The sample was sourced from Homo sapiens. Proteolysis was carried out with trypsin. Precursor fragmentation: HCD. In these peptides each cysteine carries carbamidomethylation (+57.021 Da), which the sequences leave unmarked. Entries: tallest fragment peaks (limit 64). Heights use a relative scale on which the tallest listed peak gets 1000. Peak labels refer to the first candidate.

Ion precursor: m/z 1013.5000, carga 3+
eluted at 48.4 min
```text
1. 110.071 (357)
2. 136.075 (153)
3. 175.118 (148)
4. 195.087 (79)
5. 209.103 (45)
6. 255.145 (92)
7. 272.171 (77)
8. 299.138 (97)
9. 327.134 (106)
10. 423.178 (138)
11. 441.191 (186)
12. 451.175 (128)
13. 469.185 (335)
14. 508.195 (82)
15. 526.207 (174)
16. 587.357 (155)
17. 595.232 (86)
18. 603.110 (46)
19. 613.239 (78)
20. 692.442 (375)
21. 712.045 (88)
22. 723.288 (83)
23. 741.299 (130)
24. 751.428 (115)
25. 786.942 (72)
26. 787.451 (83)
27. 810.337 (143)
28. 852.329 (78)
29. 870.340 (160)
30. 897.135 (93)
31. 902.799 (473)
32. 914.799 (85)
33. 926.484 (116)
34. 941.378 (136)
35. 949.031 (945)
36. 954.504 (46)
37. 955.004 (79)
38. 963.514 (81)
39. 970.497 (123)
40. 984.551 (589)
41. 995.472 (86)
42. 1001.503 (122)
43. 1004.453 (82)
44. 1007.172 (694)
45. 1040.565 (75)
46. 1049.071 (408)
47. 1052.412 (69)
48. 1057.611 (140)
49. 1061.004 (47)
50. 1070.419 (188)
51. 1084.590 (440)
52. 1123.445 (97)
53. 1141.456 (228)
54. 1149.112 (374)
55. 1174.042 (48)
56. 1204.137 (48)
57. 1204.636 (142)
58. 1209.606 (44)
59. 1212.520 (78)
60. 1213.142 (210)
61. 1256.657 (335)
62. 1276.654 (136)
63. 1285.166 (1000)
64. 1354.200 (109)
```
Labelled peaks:
  175.118 y1 +R
  272.171 y2 +P
  692.442 y6
  587.357 y10++
  751.428 y14++
  786.942 y15++ +A
  949.031 y19++
  984.551 y20++ +A
  1049.071 y21++ +E
  1084.590 y22++ +A
  1149.112 y23++ +E
  1213.142 y24++ +Q
  1256.657 y25++ +S
  1285.166 y26++ +G
  902.799 y27+++ +H
  926.484 y28+++ +A
  469.185 b4
  526.207 b5 +G
  613.239 b6 +S
  741.299 b7 +Q
  870.340 b8 +E
  941.378 b9 +A
  1070.419 b10 +E
  1141.456 b11 +A
  255.145 y2-NH3
  1057.611 y9-NH3
  1040.565 y21-NH3++
  1204.137 y24-H2O++
  1204.636 y24-NH3++
  1276.654 y26-NH3++
  451.175 b4-H2O
  508.195 b5-H2O
  595.232 b6-H2O
  723.288 b7-H2O
  852.329 b8-H2O
  1052.412 b10-H2O
  1123.445 b11-H2O
  441.191 a4
  1007.172 parent-H2O+++
  195.087 internal-HG
  209.103 internal-AH
  110.071 H immonium
  787.451 y15++ 13C
Leading candidate: EMAHGSQEAEAPGAVAGAAEVPREPPILPR isolated at M+1
Probability: 90%
PTMs: none
Chemical formula: C130H209N39O43S
Monoisotopic mass: 3036.5087 Da
Explained intensity: 84%